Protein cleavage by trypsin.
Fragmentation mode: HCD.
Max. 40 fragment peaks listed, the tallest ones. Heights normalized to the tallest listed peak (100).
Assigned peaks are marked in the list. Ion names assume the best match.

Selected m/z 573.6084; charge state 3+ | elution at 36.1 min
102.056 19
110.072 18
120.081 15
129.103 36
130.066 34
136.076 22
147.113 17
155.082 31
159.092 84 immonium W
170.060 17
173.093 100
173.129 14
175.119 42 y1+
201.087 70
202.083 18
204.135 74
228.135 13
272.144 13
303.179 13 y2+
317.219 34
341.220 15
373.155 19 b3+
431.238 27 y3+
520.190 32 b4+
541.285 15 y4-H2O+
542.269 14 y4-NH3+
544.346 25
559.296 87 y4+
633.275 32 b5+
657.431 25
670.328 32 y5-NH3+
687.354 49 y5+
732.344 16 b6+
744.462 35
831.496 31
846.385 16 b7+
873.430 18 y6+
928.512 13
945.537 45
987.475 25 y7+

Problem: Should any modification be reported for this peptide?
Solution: Yes (oxidation on M1 and oxidation on M4).

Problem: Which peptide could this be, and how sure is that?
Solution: M(ox)PQM(ox)IVNWQQQQR
Est. probability: 99%

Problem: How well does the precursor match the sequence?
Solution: Theoretical m/z 573.6082; mass error +0.3 ppm.

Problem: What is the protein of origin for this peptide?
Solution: Large ribosomal subunit protein mL64 (GADD45GIP1, Q8TAE8, Homo sapiens), residues 128 to 140.

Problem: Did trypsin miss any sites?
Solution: Missed sites: 0.

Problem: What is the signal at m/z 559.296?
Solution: m/z: 559.296 | Ion: y4+ | Description: the last 4 residues (QQQR), charge 1+